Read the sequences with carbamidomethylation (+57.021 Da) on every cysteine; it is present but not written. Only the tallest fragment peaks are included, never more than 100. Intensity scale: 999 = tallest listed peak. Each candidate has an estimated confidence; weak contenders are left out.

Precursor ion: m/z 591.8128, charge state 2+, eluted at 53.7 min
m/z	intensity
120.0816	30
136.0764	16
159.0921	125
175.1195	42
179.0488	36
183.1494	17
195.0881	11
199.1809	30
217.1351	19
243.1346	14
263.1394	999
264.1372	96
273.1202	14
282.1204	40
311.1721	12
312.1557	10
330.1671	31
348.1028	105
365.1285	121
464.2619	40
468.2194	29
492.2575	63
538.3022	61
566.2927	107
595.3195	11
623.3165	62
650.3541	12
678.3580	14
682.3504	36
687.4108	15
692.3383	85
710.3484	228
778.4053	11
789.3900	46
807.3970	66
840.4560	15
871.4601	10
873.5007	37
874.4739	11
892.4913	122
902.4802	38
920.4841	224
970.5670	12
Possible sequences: {"IESVHGSPIPF": 0.99}
Monoisotopic mass: 1181.6081 Da | Precursor error: +2.5 ppm | Intensity explained: 71% | Backbone bonds with an ion: 7 of 10 | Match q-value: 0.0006 | Source protein: DUF306 domain-containing protein (BruAb1_0714, Q57E45) | Position in protein: 84-94 | Species: Brucella abortus | Neutral mass: 1181.611 Da | Specificity: one end was not made by the enzyme | Residues the ladder does not order: I1-E2, V4-H5, P10-F11
Ion assignments: 263.14 y2+ | 243.13 b2+ | 330.17 b3+ | 566.29 b5+ | 623.32 b6+ | 710.35 b7+ | 807.40 b8+ | 920.48 b9+ | 692.34 b7-H2O+ | 789.39 b8-H2O+ | 902.48 b9-H2O+ | 538.30 a5+ | 595.32 a6+ | 682.35 a7+ | 892.49 a9+ | 195.09 int(HG) | 282.12 int(HGS) | 120.08 imm(F)

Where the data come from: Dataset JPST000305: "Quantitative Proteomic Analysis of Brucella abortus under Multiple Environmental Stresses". The sample analysed here came from Brucella abortus. Conditions of this sample: strain: 104-M; material: cells. Peptides were produced with trypsin as the protease. Instrument = Q Exactive.